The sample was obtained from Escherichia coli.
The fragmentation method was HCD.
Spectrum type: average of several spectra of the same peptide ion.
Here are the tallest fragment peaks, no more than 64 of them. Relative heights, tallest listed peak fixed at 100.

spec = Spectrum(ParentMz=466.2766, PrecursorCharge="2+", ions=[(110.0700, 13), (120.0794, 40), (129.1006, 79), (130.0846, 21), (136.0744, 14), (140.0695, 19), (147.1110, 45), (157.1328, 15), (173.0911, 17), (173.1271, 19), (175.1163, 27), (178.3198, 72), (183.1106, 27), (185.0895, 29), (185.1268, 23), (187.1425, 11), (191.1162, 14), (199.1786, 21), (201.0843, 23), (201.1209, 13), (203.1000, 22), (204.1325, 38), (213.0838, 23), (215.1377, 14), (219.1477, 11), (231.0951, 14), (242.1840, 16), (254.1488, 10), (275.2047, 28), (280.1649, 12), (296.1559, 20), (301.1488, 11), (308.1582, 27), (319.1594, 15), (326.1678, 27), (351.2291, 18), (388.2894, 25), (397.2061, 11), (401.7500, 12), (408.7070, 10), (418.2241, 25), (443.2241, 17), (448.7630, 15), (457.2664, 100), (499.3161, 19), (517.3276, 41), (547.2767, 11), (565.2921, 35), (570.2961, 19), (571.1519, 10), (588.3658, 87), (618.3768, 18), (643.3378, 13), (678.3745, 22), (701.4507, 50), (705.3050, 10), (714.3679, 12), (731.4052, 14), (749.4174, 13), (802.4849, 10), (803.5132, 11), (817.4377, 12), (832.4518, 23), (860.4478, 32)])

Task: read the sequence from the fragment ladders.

Precursor record: m/z 466.2766 | charge 2+ | neutral mass 930.539 Da.

y series, read from the C-terminus, beginning at water plus a proton (19.018):
y1 147.1110: +128.0932 = K
y2 275.2047: +128.0937 = K
y3 388.2894: +113.0847 = L/I
y4 517.3276: +129.0382 = E
y5 588.3658: +71.0382 = A
y6 701.4507: +113.0849 = L/I
y7 802.4849: +101.0342 = T
MH+ exceeds the last y ion by 129.06, corresponding to E

Match = ETLAEIKK, mass (calc.) = 930.539 Da. The masses do not tell L from I, so that choice is not read from the ladders.

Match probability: 99%
Marked peaks:
y1-H2O: 129.1006
y1-NH3: 130.0846
y1: 147.1110
a2: 203.1000
b2-H2O: 213.0838
b2: 231.0951
y2: 275.2047
b3-H2O: 326.1678
y6^2: 351.2291
y3: 388.2894
b4-H2O: 397.2061
y7^2: 401.7500
p-H2O^2: 457.2664
y4-H2O: 499.3161
y4: 517.3276
y5: 588.3658
y6: 701.4507
y7: 802.4849